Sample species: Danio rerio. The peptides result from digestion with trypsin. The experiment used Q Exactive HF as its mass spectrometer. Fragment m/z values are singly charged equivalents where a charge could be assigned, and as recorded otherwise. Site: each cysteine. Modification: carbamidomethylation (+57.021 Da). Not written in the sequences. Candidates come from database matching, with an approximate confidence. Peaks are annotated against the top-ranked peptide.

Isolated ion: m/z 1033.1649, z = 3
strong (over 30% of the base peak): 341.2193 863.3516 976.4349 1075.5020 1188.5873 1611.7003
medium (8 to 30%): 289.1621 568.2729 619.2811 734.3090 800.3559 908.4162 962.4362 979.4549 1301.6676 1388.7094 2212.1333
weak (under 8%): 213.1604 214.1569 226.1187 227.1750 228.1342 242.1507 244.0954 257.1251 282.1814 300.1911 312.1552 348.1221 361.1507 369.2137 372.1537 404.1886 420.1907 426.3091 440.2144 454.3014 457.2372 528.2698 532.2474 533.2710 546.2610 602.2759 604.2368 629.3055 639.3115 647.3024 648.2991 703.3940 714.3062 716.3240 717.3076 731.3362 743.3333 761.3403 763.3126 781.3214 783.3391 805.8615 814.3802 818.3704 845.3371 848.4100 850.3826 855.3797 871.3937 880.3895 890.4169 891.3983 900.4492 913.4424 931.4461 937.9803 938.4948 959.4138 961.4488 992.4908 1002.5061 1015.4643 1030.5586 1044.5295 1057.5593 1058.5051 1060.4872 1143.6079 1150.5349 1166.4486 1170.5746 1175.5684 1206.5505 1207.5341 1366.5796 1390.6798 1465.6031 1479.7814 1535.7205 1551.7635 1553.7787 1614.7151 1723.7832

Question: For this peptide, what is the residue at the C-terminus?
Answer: Residue: arginine (R).

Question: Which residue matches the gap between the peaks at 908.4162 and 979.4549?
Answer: That is a gap of 71.0387, so it matches alanine (A) (residue mass 71.0371).

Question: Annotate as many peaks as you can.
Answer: 213.1604 -> internal IV; 227.1750 -> internal II; 257.1251 -> internal QQ; 282.1814 -> b3-H2O; 289.1621 -> y2; 300.1911 -> b3; 312.1552 -> internal PVD; 348.1221 -> internal TMD; 372.1537 -> internal DQQ; 404.1886 -> y3; 420.1907 -> internal QQY; 440.2144 -> internal PVDQ; 532.2474 -> y4; 546.2610 -> b5; 568.2729 -> internal PVDQQ; 619.2811 -> y5; 629.3055 -> b6-H2O; 647.3024 -> b6; 731.3362 -> internal PVDQQY; 734.3090 -> y6; 743.3333 -> b7-H2O; 761.3403 -> b7; 845.3371 -> y7-H2O; 863.3516 -> y7; 890.4169 -> b8-H2O; 891.3983 -> b8-NH3; 908.4162 -> b8; 959.4138 -> y8-NH3; 961.4488 -> b9-H2O; 962.4362 -> b9-NH3; 976.4349 -> y8; 979.4549 -> b9; 1058.5051 -> b10-H2O; 1075.5020 -> y9; 1170.5746 -> y10-H2O; 1175.5684 -> b11; 1188.5873 -> y10; 1301.6676 -> y11; 1388.7094 -> y12; 1551.7635 -> y13

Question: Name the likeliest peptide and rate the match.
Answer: VVTMDTNFAPVDQQYSIIVLEDSQDNR [near certain]